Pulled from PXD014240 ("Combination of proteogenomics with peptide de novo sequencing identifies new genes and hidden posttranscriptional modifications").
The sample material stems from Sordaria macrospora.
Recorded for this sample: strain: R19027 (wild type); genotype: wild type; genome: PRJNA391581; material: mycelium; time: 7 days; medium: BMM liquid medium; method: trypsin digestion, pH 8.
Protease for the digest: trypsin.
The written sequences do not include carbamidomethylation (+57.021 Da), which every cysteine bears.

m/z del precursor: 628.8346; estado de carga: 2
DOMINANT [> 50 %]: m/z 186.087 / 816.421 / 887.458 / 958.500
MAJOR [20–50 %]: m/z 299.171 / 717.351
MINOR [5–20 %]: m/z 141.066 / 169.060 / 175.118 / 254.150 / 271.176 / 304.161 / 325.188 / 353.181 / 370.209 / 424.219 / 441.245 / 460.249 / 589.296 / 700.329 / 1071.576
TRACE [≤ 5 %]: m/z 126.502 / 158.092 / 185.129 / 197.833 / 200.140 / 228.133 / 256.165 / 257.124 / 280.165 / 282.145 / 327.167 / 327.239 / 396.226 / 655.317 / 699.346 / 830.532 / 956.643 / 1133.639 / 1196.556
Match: ANLAAVQEGVER
Probability correct: 99%
Lower-ranked matches: none
PTMs: none
Calculated mass: 1255.6521 Da
Bonds covered: 9 of 11
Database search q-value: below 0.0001
Protein: Uricase (SMACR_02127, A0A8S8ZWE1)
Protein positions: 205-216
Termini: one end was not made by the enzyme
Stretches of unproven order: A1-N2, G9-V10
Fragment ions: y8 887.46, y9 958.50, b2 186.09, y7 816.42, y6 717.35, b3 299.17, y4 460.25, y5 589.30, y10 1071.58, b4 370.21, b4-NH3 353.18, y1 175.12, b2-NH3 169.06, y6-NH3 700.33, b5 441.25, b5-NH3 424.22, a3 271.18, y2 304.16, a2 158.09, int NL 228.13, int LA 185.13, int LAA 256.17, y6-H2O 699.35, b3-NH3 282.15, int NL-CO 200.14